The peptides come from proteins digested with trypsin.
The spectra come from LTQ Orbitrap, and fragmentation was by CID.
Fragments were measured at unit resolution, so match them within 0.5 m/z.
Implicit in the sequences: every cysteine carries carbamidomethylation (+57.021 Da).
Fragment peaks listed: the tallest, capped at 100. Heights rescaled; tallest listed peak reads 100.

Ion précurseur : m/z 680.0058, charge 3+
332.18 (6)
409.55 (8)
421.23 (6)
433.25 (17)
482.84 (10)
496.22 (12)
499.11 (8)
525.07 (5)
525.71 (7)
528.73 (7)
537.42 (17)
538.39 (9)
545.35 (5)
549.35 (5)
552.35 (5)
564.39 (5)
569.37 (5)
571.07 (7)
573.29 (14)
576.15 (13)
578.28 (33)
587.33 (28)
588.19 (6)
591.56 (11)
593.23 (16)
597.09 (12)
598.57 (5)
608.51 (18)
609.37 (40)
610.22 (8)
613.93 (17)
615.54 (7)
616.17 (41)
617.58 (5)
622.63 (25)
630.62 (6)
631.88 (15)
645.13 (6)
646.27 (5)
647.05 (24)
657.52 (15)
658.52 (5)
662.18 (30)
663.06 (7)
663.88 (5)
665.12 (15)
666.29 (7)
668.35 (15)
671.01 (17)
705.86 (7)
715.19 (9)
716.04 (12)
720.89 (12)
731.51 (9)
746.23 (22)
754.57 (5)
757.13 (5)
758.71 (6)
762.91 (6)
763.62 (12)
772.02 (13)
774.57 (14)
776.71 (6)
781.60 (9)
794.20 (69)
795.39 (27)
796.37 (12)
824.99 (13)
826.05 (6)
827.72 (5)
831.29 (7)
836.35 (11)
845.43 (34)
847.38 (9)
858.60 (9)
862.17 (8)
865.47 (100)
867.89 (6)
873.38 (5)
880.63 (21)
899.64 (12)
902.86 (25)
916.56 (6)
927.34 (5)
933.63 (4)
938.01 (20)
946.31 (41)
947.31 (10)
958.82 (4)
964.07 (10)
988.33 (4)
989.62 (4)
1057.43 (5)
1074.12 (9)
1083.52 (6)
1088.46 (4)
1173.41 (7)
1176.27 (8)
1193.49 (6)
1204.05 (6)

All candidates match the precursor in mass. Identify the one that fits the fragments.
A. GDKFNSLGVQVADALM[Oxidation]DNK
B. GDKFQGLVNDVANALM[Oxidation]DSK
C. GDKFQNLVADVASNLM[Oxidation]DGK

B
Matched b and y ions per candidate: 8 for A, 24 for B and 7 for C.

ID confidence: 0.99
Fragment ions: {"y4": 496.22, "y5 +L": 609.37, "y7 +NA": 794.20, "y8 +A": 865.47, "y8^2": 433.25, "y9^2 +V": 482.84, "y11 +ND": 1193.49, "y12^2 +V": 647.05, "y17^2": 933.63, "b5": 576.15, "b7 +GL": 746.23, "b11^2": 587.33, "b15^2": 772.02, "b17^2 +M[Oxidation]D": 902.86, "b18^2 +S": 946.31, "y8-H2O": 847.38, "b6-NH3": 616.17, "b11-H2O^2": 578.28, "b12-H2O^2": 613.93, "b13-H2O^2": 671.01, "b8 or b16^2": 845.43, "y5 M+1": 610.22, "y7 M+1": 795.39}